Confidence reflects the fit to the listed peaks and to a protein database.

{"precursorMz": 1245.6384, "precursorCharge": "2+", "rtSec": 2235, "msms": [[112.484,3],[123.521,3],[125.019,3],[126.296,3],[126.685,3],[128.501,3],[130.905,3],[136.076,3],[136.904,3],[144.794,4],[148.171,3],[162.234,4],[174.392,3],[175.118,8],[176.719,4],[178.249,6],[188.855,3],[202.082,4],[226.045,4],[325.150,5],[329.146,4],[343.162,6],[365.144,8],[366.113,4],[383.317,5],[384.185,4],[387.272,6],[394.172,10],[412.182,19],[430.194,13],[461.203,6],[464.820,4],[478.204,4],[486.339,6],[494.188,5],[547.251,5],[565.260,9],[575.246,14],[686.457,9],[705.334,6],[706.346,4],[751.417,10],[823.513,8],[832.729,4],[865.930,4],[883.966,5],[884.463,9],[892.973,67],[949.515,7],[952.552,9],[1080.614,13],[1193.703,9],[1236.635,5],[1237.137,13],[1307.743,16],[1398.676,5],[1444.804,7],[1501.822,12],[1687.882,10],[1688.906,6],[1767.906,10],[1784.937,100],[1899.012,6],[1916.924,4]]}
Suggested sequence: EVNSYIPGEGHNLQEHSIVLVR
Estimated confidence: 99%
PTMs: none; Chemical formula: C109H172N32O35; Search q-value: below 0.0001
Assignments: y1 = 175.118; y3 = 387.272; y4 = 486.339; y6 = 686.457; y7 = 823.513; y8 = 952.552; y9 = 1080.614; y10 = 1193.703; y11 = 1307.743; y12 = 1444.804; y13 = 1501.822; y13(2+) = 751.417; y15 = 1687.882; y16 = 1784.937; y16(2+) = 892.973; y17(2+) = 949.515; b3 = 343.162; b4 = 430.194; b6 = 706.346; y16-NH3 = 1767.906; y16-H2O(2+) = 883.966; y16-NH3(2+) = 884.463; b3-H2O = 325.150; b4-H2O = 412.182; b5-H2O = 575.246; prec-H2O(2+) = 1236.635; prec-NH3(2+) = 1237.137; int. NS = 202.082; int. NSY = 365.144; int. PGEGH = 478.204; Imm-Y = 136.076

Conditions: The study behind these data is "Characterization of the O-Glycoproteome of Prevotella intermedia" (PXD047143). Sample species: Prevotella intermedia ATCC 25611 = DSM 20706. Conditions of this sample: strain: ATCC 25611. The protein sample was treated with trypsin for digestion. MS used: Orbitrap Fusion Lumos.